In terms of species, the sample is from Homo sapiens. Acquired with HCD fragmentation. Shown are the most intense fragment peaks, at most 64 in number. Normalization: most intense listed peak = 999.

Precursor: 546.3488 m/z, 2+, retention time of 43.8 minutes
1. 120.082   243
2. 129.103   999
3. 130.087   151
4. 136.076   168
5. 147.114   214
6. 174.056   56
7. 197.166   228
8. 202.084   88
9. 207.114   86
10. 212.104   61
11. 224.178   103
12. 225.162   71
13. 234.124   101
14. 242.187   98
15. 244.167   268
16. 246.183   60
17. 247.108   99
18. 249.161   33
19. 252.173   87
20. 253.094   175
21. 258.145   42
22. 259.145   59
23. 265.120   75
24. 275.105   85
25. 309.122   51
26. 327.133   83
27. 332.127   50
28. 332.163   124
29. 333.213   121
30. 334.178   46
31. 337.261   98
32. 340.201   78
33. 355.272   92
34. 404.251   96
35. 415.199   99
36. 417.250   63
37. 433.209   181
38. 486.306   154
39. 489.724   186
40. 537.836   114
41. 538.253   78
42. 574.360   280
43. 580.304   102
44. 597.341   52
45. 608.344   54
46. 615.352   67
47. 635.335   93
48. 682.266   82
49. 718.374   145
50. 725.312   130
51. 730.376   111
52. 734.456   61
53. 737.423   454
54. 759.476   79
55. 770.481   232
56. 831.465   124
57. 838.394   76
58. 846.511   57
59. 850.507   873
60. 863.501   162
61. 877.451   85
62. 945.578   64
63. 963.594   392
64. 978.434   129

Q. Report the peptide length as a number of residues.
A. Peptide length = 10 residues.

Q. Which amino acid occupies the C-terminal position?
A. Lysine [K].

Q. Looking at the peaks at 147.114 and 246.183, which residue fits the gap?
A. Spacing 99.069 -> valine (V), residue mass 99.068.

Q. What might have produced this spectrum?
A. KLLYGLASVK
Confidence: 99%
Competing matches: none found

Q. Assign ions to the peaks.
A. 147.114 (y1+), 246.183 (y2+), 333.213 (y3+), 404.251 (y4+), 574.360 (y6+), 737.423 (y7+), 850.507 (y8+), 963.594 (y9+), 242.187 (b2+), 355.272 (b3+), 759.476 (b7+), 846.511 (b8+), 945.578 (b9+), 129.103 (y1-H2O+), 130.087 (y1-NH3+), 417.250 (y8-NH3++), 224.178 (b2-H2O+), 225.162 (b2-NH3+), 337.261 (b3-H2O+), 537.836 (p-NH3++), 258.145 (internal ASV), 334.178 (internal LYG), 136.076 (imm Y)

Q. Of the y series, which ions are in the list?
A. y1, y2, y3, y4, y6, y7, y8 and y9.

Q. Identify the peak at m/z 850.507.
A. Peak at m/z 850.507, assigned y8+: the last 8 residues (LYGLASVK), charge 1+.

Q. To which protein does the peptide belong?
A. Glutamyl aminopeptidase (ENPEP, Q07075), residues 818 to 827.

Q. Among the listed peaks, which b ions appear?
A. b2, b3, b7, b8 and b9.